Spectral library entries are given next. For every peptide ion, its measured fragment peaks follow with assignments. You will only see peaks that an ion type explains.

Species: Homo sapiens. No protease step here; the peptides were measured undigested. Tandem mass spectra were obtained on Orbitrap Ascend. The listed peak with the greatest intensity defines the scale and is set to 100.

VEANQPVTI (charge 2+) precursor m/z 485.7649
[132.102,18] "y_1"
[201.123,35] "a_2"
[215.139,19] "y_2-H2O"
[229.118,24] "b_2"
[233.150,100] "y_2"
[300.157,16] "b_3"
[411.259,14] "y_4-H2O"
[414.200,13] "b_4"
[429.271,16] "y_4"
[542.257,72] "b_5"
[639.313,14] "b_6"
[738.382,15] "b_7"
[839.430,53] "b_8"
Conf.: almost certain, 99%

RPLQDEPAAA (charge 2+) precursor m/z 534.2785
[161.092,10] "y_2"
[169.098,7] "int(PA)"
[227.104,5] "int(EP)"
[329.183,11] "y_4"
[454.235,17] "b_8(2+)"
[495.306,7] "b_4"
[610.333,12] "b_5"
[739.376,74] "b_6"
[836.423,36] "b_7"
[879.469,25] "a_8"
[907.464,100] "b_8"
[978.500,35] "b_9"
Conf.: almost certain, 99%

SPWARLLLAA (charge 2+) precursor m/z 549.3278
[157.097,16] "a_2"
[159.092,14] "immonium W"
[161.092,23] "y_2"
[185.093,7] "b_2"
[598.308,12] "b_5"
[656.447,6] "y_6"
[683.396,6] "a_6"
[711.395,16] "b_6"
[727.482,29] "y_7"
[737.444,20] "int(PWARLL)"
[796.485,40] "a_7"
[824.478,93] "b_7"
[909.568,36] "a_8"
[913.564,59] "y_8"
[937.562,100] "b_8"
[980.605,17] "a_9"
[1008.600,18] "b_9"
[1010.613,17] "y_9"
Conf.: almost certain, 99%